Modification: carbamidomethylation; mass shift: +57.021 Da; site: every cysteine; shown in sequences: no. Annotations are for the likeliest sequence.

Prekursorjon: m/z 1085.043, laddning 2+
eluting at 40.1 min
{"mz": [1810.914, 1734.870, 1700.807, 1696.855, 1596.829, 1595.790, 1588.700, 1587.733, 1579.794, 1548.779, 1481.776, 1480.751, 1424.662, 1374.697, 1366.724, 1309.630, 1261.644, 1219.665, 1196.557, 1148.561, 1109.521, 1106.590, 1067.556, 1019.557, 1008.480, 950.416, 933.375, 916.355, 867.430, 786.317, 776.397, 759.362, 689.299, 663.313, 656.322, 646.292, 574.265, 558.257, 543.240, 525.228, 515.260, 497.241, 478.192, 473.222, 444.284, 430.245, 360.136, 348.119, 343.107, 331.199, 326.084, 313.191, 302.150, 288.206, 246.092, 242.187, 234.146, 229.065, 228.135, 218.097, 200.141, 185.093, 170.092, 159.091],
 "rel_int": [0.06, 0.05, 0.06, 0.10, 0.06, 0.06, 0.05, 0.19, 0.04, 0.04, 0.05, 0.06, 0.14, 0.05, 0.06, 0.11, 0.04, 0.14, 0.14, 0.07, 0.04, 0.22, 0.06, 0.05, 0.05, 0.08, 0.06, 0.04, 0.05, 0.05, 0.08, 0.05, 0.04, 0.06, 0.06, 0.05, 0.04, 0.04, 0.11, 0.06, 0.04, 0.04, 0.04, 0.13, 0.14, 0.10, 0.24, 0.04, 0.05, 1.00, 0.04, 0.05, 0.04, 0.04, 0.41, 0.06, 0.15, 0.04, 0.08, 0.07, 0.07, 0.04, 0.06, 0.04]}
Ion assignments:
ion	m/z
y3	331.20
b2	246.09
b3	360.14
y10	1106.59
y2	234.15
y4	444.28
y11	1219.67
b4	473.22
y15	1696.86
b8	950.42
internal NL	228.14
a2	218.10
internal NL-28	200.14
y13	1480.75
b8-17	933.38
y12	1366.72
y14	1595.79
y3-18	313.19
y9	1019.56
b3-17	343.11
b7-17	786.32
internal TDNF	478.19
b2-17	229.07
internal PS	185.09
b6	689.30
b5	574.27
Interpretation: NMNLTDNFISSNLNFIPSK
Conf.: very strong, 99%
Alternative assignments: nothing close
Monoisotopic mass: 2168.0572 Da; Measured neutral mass: 2168.071 Da
Probable co-eluting peptide: GYSYLYDLSTSFNELENR, charge 2, m/z 1086.01; its peaks: y8 1008.48, y9 1109.52, y10 1196.56, y12 1424.66, y13 1587.73

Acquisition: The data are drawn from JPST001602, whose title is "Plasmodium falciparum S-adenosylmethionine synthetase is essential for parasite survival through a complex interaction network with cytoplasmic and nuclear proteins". Biotin labelling (50 µM); streptavidin bead enrichment; SP3 tryptic digestion; nanoLC on HSS-T3 C18 with a 40-min gradient; Orbitrap Exploris 480 positive-mode DDA Top10; label-free quantification in MaxQuant; three technical replicates. Sample conditions: organism: Plasmodium falciparum; strain: NF54; extract: streptavidin pull-down of biotinylated proteins; method: nanoLC-MS/MS Orbitrap Exploris 480 DDA positive mode. The digestion used trypsin. Precursors were fragmented using HCD.